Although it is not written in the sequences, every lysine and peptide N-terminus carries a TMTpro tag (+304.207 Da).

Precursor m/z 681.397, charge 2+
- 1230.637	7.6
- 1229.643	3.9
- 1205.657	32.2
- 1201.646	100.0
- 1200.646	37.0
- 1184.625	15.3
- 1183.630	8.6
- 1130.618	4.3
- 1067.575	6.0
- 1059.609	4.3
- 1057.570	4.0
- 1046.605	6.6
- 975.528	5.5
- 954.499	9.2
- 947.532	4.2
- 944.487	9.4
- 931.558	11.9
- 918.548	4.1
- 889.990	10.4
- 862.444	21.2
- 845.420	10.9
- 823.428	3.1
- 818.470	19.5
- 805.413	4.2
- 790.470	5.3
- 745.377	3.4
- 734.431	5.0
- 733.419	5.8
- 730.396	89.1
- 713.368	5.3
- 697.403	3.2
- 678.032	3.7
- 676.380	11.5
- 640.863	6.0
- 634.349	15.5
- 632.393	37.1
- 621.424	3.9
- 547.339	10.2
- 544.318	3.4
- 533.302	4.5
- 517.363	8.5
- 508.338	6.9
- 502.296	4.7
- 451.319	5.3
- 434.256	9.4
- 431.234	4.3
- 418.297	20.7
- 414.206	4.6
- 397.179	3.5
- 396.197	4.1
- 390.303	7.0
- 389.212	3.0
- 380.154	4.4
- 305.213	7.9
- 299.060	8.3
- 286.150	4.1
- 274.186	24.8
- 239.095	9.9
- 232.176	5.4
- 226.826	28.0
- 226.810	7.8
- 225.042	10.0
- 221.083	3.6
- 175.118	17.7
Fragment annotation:
175.118: y1 +R
431.234: y3 +QQ
544.318: y4 +L
730.396: y5 +W
845.420: y6 +D
944.487: y7 +V
418.297: b1 +L
517.363: b2 +V
632.393: b3 +D
818.470: b4 +W
931.558: b5 +L
1059.609: b6 +Q
286.150: y2-NH3
414.206: y3-NH3
713.368: y5-NH3
390.303: a1
790.470: a4
305.213: tag ion
Best match: LVDWLQQR
Conf.: 0.99
Not ruled out: none close
Mods: only the fixed ones; Formula: C56[13C]7H101N15[15N]2O16; Cleavages seen: 7 of 7
Probable co-eluting peptide: IGTTGAIQPHINVGDVLVTTASVR, 4+, precursor 681.64. Ions: y2 274.186, y5 533.302, y6 634.349, y7 733.419, b5 734.431, b7 918.548, b8 1046.605

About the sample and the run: Digestion: trypsin. Instrument = Orbitrap Fusion Lumos.